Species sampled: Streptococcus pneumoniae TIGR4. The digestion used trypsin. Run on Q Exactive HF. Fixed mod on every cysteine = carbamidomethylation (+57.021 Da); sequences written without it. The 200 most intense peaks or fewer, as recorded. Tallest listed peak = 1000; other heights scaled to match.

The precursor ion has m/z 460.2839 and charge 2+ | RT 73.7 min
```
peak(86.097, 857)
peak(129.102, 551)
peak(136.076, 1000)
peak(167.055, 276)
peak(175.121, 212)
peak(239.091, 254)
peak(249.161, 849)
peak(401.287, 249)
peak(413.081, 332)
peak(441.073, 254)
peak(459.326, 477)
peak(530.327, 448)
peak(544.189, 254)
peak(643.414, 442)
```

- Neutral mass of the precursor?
  (m/z − 1.00728) × 2 = 918.553 Da.

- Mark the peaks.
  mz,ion
175.121,y1 +R
401.287,y3 +LL
530.327,y4 +E
643.414,y5 +I
249.161,a2
86.097,immonium L/I
136.076,immonium Y

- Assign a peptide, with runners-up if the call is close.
  LYIELLR
Confidence: 0.95

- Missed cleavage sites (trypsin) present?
  The peptide contains none.

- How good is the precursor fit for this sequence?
  The m/z calculates to 460.2842, so the error is -0.7 ppm.

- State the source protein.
  Autolysin (lytA, P06653), residues 104 to 110.

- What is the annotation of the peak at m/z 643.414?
  That peak, m/z 643.414, is y5: the last 5 residues (IELLR), charge 1+.